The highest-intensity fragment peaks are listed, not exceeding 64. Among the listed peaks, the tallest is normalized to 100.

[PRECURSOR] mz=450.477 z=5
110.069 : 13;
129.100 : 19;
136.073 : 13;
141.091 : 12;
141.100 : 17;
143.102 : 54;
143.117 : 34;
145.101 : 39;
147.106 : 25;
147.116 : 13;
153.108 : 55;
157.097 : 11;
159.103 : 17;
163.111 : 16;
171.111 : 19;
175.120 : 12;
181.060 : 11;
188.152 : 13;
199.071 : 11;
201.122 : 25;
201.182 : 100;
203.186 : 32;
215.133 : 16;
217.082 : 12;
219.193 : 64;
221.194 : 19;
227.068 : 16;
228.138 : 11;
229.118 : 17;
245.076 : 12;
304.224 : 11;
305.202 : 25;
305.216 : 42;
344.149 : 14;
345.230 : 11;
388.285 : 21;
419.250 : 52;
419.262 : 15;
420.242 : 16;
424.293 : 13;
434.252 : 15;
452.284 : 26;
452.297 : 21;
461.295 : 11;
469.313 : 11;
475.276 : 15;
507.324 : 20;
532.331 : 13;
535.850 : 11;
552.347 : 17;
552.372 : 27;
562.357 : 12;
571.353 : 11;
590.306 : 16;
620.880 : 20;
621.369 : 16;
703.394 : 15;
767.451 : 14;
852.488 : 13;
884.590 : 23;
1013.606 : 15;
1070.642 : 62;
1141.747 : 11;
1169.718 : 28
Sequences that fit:
1) [iTRAQ8plex]-FK[iTRAQ8plex]EGVAVEDLTK[iTRAQ8plex] (0.99)
Formula: C81[13C]21H170N23[15N]3O29 | Calculated monoisotopic mass: 2247.3243 Da | Bonds covered: 7 of 11 | Protein: Stress-response A/B barrel domain-containing protein (Ahy_A08g039458, A0A444Y7G3) | Taxon: Arachis hypogaea | Precursor neutral mass: 2247.349 Da
Fragment ions: 1070.642 b4, 305.216 cleaved tag, 1169.718 b5, 552.372 y2, 452.284 b1, 884.590 b2, 507.324 b3^2, 620.880 b6^2, 1013.606 b3, 424.293 a1

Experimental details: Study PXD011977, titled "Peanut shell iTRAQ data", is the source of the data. Biological source: Arachis hypogaea. Sample conditions: run type: fraction series; material: shell; extract: high-pH reversed-phase peptide fraction; itraq channels: mixed treatment conditions. Proteolysis: trypsin. Source instrument: TripleTOF 5600.